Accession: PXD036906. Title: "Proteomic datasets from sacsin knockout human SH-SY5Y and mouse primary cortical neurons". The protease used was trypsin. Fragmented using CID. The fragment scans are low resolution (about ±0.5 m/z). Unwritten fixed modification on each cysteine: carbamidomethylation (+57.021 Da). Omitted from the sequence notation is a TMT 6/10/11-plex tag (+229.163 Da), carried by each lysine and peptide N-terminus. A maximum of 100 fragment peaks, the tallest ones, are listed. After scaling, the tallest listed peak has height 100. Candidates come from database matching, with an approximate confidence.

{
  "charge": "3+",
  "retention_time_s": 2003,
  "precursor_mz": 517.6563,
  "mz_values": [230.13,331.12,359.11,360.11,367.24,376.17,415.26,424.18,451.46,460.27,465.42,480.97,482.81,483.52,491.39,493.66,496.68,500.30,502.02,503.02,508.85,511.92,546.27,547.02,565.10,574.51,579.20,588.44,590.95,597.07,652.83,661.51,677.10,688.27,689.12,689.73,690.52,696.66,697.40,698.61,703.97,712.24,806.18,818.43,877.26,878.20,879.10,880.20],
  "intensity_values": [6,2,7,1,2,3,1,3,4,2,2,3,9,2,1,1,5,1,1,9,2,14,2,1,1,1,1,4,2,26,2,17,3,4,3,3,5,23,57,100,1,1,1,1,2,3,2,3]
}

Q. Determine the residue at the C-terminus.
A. Lysine, written K.

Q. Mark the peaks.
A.
  597.07 y6^2
  511.92 parent-18^3
  480.97 y4^2
  376.17 y1
  460.27 b2
  546.27 y5^2

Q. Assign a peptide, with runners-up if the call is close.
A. {"ETMLNKK": 0.99}

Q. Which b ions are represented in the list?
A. b2.

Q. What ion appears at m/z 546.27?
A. The peak at m/z 546.27 is assigned to y5^2, which represents the last 5 residues (MLNKK), charge 2+.

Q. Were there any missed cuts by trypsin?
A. The count is 1, after K6.